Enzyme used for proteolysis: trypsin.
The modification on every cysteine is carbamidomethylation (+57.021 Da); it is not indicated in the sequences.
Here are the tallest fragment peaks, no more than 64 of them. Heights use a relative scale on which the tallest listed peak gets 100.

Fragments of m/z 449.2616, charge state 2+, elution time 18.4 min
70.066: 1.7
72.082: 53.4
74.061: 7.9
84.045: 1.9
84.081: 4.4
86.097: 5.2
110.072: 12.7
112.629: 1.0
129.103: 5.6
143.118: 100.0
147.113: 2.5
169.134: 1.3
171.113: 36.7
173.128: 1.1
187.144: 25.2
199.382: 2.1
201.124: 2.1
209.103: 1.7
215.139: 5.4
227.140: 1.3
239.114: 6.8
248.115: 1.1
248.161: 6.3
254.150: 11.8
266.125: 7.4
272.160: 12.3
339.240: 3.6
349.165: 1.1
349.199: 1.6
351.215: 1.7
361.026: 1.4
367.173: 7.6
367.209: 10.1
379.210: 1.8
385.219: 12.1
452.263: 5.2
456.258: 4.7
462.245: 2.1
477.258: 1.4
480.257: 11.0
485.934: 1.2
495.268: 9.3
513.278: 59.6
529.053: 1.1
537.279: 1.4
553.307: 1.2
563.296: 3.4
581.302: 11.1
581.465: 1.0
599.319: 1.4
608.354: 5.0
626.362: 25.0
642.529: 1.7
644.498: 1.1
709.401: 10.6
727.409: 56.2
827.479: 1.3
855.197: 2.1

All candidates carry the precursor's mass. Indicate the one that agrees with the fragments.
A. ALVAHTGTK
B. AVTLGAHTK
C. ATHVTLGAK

B, sequence AVTLGAHTK.

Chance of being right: 0.99
Peak identities: a2 = 143.12, y5 = 513.28, y7 = 727.41, Imm-V = 72.08, b2 = 171.11, int. TL-CO = 187.14, y6 = 626.36, Imm-H = 110.07, b3 = 272.16, y3 = 385.22, b3-H2O = 254.15, y7-H2O = 709.40, y3-H2O = 367.21, y5-H2O = 495.27, Imm-T = 74.06, int. GAHT = 367.17, int. GAH = 266.13, int. HT = 239.11, y2 = 248.16, y1-H2O = 129.10, int. TL = 215.14, Imm-L/I = 86.10, y6-H2O = 608.35, y4 = 456.26, Imm-K-NH3 = 84.08, y1 = 147.11, int. VT = 201.12, int. LGAH = 379.21, int. AH = 209.10, int. VT-CO = 173.13